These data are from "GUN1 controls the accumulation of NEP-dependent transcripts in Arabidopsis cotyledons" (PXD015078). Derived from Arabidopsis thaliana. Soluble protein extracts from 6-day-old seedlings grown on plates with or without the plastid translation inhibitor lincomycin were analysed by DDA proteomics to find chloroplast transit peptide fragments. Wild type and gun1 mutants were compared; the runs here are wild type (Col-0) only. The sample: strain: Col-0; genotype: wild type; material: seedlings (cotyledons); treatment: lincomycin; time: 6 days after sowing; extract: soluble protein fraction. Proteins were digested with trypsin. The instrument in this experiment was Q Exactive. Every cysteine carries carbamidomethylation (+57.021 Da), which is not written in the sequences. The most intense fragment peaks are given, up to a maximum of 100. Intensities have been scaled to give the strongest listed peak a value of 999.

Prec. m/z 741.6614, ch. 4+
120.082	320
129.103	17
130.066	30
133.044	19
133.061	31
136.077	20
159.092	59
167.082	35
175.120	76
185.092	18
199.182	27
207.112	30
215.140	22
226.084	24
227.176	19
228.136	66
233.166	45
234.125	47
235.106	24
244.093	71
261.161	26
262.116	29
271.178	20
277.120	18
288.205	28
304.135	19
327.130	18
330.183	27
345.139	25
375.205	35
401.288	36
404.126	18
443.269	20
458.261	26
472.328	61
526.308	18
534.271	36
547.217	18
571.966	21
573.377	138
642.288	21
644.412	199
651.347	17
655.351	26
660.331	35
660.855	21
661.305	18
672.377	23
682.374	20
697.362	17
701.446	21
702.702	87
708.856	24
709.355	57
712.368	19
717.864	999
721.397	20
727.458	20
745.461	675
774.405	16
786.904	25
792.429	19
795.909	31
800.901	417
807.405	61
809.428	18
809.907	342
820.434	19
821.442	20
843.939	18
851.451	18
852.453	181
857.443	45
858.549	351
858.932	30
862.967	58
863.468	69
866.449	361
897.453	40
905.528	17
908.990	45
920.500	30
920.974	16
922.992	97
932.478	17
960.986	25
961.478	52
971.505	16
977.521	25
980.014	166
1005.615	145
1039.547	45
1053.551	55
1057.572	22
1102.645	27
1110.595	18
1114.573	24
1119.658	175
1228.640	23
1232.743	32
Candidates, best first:
* RFPRPLQYSSSDPSLLNFITATAILR (very strong, 99%)
Mods: none; Chemical formula: C135H215N37O38; Explained intensity: 74%; Bond coverage: 13 of 25; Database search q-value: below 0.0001; Precursor neutral mass: 2962.616 Da
Assigned peaks:
175.120	y1
288.205	y2
401.288	y3
472.328	y4
573.377	y5
644.412	y6
745.461	y7
858.549	y8
1005.615	y9
1119.658	y10
1232.743	y11
717.864	b12^2
809.907	b14^2
866.449	b15^2
922.992	b16^2
980.014	b17^2
1053.551	b18^2
702.702	b18^3
271.178	y2-NH3
651.347	b11-H2O^2
708.856	b12-H2O^2
709.355	b12-NH3^2
800.901	b14-H2O^2
857.443	b15-H2O^2
971.505	b17-NH3^2
167.082	int. PS-H2O
185.092	int. PS
199.182	int. LL-CO
215.140	int. IT
227.176	int. LL
228.136	int. LN
233.166	int. FI-CO
261.161	int. FI
375.205	int. LNF
672.377	int. PSLLNF
120.082	F immonium
136.077	Y immonium